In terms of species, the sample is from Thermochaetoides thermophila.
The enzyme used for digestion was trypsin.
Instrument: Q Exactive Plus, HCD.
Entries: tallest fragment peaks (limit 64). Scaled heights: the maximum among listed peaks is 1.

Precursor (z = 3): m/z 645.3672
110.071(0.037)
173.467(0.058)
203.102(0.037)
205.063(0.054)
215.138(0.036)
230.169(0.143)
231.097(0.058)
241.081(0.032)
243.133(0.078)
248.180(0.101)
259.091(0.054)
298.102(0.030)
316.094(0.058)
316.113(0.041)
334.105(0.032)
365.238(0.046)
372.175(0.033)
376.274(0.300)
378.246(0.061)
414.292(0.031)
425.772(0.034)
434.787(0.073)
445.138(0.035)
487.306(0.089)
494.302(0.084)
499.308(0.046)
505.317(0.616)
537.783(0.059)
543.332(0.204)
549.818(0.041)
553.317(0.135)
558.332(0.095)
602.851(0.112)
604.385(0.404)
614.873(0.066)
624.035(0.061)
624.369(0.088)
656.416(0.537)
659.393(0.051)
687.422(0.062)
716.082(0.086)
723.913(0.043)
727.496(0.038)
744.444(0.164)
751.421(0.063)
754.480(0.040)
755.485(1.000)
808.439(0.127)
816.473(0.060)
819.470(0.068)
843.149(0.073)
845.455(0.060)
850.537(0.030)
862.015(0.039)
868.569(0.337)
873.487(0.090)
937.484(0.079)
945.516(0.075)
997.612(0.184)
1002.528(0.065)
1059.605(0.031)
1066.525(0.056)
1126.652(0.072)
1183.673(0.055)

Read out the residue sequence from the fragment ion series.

Charge 3+ and m/z 645.3672 put the neutral mass of the precursor at 1933.080 Da.

With water plus a proton (19.018) as the starting point, the y ladder from the C-terminus reads:
y1 376.274: +357.256 = K(+229.16)
y2 505.317: +129.043 = E
y3 604.385: +99.068 = V
y4 751.421: +147.036 = M(+15.99)
y5 808.439: +57.018 = G
y6 937.484: +129.045 = E
y7 1066.525: +129.041 = E
Between the last y ion and the whole peptide (MH+): 867.56 = a gap that this step does not resolve

b ions, from the N-terminus, starting at a proton (1.007):
b2 414.292: +413.285 = tentatively A + L/I, after taking off the terminal +229.16, order unknown
b3 543.332: +129.040 = E
b4 656.416: +113.084 = L/I
b5 755.485: +99.069 = V
b6 868.569: +113.084 = L/I
b7 997.612: +129.043 = E
b8 1126.652: +129.040 = E
b9 1183.673: +57.021 = G

The steps fix [413.285 Da]ELVLEEGM(ox)VEK(tmt), where a mass stands for residues that they leave open. I and L are not distinguished.

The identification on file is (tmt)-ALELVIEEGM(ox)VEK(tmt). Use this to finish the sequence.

(tmt)-AL weighs 413.284, for the gap of 413.285.
The peptide's calculated mass is 1933.085 Da.

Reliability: 0.99
Peak annotations:
205.06 int. GM(ox)
215.14 int. LE-CO
230.17 intact tag
231.10 int. EE-CO
241.08 int. EE-H2O
243.13 int. LE
259.09 int. EE
298.10 int. EEG-H2O
316.09 int. EGM(ox)-H2O
316.11 int. EEG
334.11 int. EGM(ox)
372.18 int. IEE
376.27 y1
414.29 b2
487.31 y2-H2O
505.32 y2
543.33 b3
604.39 y3
624.04 precursor-CH4SO+++
624.37 precursor-CH4SO+++ isotope
656.42 b4
687.42 y4-CH4SO
744.44 y5-CH4SO
751.42 y4
755.49 b5
808.44 y5
868.57 b6
873.49 y6-CH4SO
937.48 y6
997.61 b7
1002.53 y7-CH4SO
1066.53 y7
1126.65 b8
1183.67 b9